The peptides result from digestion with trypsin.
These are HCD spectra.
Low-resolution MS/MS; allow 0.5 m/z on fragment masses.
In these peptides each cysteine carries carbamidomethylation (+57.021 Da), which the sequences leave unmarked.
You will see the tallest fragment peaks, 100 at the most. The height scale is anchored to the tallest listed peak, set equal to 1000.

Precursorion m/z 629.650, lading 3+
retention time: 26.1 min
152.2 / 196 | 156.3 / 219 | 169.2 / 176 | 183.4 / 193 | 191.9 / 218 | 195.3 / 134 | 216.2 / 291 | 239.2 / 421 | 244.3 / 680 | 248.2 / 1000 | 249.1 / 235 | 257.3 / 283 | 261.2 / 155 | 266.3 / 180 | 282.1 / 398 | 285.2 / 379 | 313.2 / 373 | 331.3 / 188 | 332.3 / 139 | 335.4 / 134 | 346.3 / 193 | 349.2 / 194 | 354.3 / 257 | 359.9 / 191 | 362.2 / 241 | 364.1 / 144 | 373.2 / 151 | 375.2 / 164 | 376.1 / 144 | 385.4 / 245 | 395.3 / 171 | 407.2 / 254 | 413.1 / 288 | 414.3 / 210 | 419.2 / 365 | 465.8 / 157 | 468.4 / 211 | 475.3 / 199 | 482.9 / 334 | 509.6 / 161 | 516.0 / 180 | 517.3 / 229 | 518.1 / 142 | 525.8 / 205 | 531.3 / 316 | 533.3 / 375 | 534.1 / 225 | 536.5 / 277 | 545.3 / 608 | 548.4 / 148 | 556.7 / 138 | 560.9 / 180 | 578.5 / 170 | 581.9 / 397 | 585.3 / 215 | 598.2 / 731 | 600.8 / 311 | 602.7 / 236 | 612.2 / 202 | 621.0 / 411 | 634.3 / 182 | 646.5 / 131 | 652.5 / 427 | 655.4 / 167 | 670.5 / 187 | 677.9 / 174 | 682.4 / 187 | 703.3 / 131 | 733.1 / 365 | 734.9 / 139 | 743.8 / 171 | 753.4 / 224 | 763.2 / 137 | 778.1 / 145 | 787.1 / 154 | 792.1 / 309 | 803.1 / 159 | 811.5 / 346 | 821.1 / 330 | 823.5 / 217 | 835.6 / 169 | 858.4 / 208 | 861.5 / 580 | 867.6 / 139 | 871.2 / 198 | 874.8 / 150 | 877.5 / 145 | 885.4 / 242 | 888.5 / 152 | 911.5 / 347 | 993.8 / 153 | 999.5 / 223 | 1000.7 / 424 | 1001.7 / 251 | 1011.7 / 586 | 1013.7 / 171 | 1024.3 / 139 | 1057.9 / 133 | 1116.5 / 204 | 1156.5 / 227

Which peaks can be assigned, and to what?
244.3 is y2+ +PK | 331.3 is y3+ +S | 531.3 is y5+ +VT | 1000.7 is y9+ | 652.5 is y12++ +TTT | 803.1 is y15++ +TEA | 169.2 is b2+ +AP | 871.2 is b17++ | 867.6 is y8-H2O+ | 266.3 is b3-NH3+ or y5++ | 1001.7 is y9+ isotope

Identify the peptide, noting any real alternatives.
1. APNTEATTTDEKPVTSPK, 98%

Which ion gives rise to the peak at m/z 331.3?
The ion at m/z 331.3 is y3+, corresponding to the last 3 residues (SPK), charge 1+.

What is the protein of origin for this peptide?
AlgP-related protein (DR_1480, Q9RUB1), residues 472 to 489.